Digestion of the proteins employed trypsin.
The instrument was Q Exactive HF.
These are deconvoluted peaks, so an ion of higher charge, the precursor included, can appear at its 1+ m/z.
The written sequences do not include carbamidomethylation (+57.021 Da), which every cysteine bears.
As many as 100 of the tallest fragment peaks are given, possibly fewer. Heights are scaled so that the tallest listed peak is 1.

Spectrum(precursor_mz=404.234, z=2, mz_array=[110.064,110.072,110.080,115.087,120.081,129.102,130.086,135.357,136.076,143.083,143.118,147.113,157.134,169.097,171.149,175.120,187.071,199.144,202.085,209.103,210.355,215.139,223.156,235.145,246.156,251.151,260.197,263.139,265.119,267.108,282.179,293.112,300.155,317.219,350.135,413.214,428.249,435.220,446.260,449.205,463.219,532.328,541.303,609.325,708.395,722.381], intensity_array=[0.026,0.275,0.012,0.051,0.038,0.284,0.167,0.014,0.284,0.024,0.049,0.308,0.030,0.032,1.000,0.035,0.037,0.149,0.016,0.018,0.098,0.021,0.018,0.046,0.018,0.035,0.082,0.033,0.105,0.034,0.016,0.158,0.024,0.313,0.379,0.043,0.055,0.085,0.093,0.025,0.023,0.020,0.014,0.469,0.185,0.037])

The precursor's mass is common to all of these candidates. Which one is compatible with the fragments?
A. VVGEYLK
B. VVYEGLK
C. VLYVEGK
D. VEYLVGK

Answer: B (VVYEGLK). Per candidate, the matched b and y ions number 5 for A, 7 for B, 2 for C and 2 for D.

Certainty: high, 99%
Identified fragments: 129.102 = y1-H2O; 130.086 = y1-NH3; 136.076 = immonium Y; 147.113 = y1; 171.149 = a2; 187.071 = int(EG); 199.144 = b2; 235.145 = int(VY-CO); 260.197 = y2; 263.139 = int(VY); 265.119 = int(YE-CO); 293.112 = int(YE); 300.155 = int(EGL); 317.219 = y3; 350.135 = int(YEG); 428.249 = y4-H2O; 446.260 = y4; 449.205 = int(VYEG); 463.219 = int(YEGL); 609.325 = y5; 708.395 = y6